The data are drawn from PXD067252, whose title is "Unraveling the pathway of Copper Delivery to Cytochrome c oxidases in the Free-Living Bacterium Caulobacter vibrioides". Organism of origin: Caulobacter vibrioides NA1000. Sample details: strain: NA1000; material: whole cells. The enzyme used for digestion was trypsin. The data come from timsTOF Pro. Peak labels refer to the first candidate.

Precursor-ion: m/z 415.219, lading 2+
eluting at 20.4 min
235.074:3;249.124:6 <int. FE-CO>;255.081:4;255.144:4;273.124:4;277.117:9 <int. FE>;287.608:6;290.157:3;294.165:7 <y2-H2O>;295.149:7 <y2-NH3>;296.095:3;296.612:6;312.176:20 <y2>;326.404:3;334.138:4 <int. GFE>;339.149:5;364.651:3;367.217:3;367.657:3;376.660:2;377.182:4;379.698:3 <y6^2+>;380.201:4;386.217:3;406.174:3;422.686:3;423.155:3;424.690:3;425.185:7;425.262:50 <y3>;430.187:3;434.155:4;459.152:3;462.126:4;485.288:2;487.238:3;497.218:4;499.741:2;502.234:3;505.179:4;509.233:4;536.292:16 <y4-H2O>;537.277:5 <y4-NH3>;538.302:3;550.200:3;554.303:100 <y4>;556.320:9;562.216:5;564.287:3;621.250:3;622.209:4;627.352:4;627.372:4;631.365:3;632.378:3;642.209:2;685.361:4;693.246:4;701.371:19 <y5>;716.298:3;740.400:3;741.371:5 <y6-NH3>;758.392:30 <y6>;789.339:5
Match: AGFEIHR (confidence 99%)
PTMs: none; Elemental formula: C37H56N12O10; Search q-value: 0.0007; Organism: Caulobacter vibrioides; Cleavage: one end was not made by the enzyme; Order not shown by the fragments: H6-R7